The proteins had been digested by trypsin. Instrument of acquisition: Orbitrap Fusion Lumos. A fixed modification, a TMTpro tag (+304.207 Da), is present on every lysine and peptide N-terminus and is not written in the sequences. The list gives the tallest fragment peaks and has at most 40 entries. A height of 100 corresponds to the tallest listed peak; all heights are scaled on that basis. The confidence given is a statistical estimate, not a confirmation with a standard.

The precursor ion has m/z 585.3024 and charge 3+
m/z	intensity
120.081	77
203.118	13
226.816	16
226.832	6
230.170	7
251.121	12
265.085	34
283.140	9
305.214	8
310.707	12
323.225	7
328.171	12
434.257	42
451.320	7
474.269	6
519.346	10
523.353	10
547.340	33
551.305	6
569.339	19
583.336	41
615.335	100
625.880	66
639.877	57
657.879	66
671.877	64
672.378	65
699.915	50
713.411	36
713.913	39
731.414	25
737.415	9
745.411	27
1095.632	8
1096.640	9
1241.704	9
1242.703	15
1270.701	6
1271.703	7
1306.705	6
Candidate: EIPM(+15.99)RPGQLFMD, 0.80; else EIPMRP(+15.99)GQLFMD, 0.10
Same sequence; the site is what is uncertain.
Peak annotations for the first candidate:
mz,ion
615.335,b8(2+)
120.081,imm. F
672.378,b9(2+)+i
671.877,b9(2+)
434.257,b1
265.085,y2
547.340,b2
745.411,b10(2+)
519.346,a2
283.140,internal PGQ
305.214,tag ion
474.269,b5(2+)
551.305,b7(2+)